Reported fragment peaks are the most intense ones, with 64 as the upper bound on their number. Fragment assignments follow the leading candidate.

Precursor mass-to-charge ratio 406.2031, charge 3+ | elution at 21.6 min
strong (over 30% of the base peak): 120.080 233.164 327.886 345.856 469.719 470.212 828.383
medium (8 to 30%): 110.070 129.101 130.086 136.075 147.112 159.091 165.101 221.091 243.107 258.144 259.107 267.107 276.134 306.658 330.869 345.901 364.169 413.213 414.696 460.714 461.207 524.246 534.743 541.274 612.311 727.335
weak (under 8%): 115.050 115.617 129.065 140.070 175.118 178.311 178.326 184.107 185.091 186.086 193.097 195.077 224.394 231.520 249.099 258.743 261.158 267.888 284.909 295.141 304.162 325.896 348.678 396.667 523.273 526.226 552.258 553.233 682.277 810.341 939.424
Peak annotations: 110.070: H immonium | 120.080: F immonium | 129.101: y1-18 | 130.086: y1-17 | 147.112: y1 | 233.164: a2 | 249.099: int(HE-18) | 258.144: y2-18 | 261.158: b2 | 267.107: int(HE) | 276.134: int(FQ) | 306.658: y5^2 | 364.169: y6^2 | 413.213: y3 | 414.696: y7^2 | 469.719: y8-18^2 | 470.212: y8-17^2 | 524.246: y4-17 | 541.274: y4 | 552.258: y9^2 | 612.311: y5 | 727.335: y6 | 828.383: y7 | 939.424: y8-17
First choice: LFQTDAQHEK, probability 99%
PTMs: none; Calculated mass: 1215.5884 Da; Precursor error: -0.8 ppm; Measured neutral mass: 1215.587 Da; Stretches of unproven order: H8-E9

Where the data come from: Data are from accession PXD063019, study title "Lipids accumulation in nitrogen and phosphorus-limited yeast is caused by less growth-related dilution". Organisms in this study: Yarrowia lipolytica and Rhodotorula toruloides. Recorded for this sample: strain: IFO0880; material: cells; method: label-free data-dependent acquisition, Orbitrap Fusion Lumos. Enzymatic digestion was performed using trypsin. The experiment used HCD for fragmentation.